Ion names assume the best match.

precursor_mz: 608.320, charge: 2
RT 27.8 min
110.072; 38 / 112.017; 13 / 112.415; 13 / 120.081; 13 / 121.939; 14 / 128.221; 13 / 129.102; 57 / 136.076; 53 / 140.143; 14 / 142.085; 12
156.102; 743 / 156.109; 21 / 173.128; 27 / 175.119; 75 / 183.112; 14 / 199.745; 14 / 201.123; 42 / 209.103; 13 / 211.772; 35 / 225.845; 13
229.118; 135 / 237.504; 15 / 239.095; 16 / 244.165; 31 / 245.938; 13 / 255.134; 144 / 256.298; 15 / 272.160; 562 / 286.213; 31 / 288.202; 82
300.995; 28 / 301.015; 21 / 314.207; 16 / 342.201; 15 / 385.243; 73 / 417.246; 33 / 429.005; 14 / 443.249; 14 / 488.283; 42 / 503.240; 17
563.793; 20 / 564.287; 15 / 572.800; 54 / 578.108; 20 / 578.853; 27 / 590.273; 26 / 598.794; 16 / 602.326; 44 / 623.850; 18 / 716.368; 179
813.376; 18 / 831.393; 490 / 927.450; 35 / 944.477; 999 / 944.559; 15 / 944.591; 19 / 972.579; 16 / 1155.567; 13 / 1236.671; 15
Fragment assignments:
y1+: 175.119
internal LD-CO: 201.123
internal LD: 229.118
a2+: 244.165
b2-NH3+: 255.134
b2+: 272.160
internal K[+72.0211]L-CO: 286.213
y2+: 288.202
internal K[+72.0211]L: 314.207
b3+: 385.243
y3+: 417.246
y4+: 488.283
y9-H2O++: 563.793
y9-NH3++: 564.287
y9++: 572.800
y5+: 602.326
y6+: 716.368
y7-H2O+: 813.376
y7+: 831.393
y8-NH3+: 927.450
y8+: 944.477
Rank 1: AK[+72.0211]LDNNAELR
Match confidence: 90%
PTMs: lactylation on K2 | Elemental formula: C50H86N16O19 | Monoisotopic mass: 1214.6255 Da | Bonds covered: 9 of 9 | Protein: Isocitrate dehydrogenase [NADP] (LOC113202450, A0A6J1RVT2) | Precursor neutral mass: 1214.625 Da | Residues whose order the peaks leave open: none

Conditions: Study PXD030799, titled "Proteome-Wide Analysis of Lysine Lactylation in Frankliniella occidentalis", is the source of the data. Organism of origin: Frankliniella sp. BIOUG14947-G11. The sample: material: whole insect; extract: anti-lactyllysine immunoaffinity enrichment. The protease here was trypsin. Data were collected with HCD fragmentation on Q Exactive HF.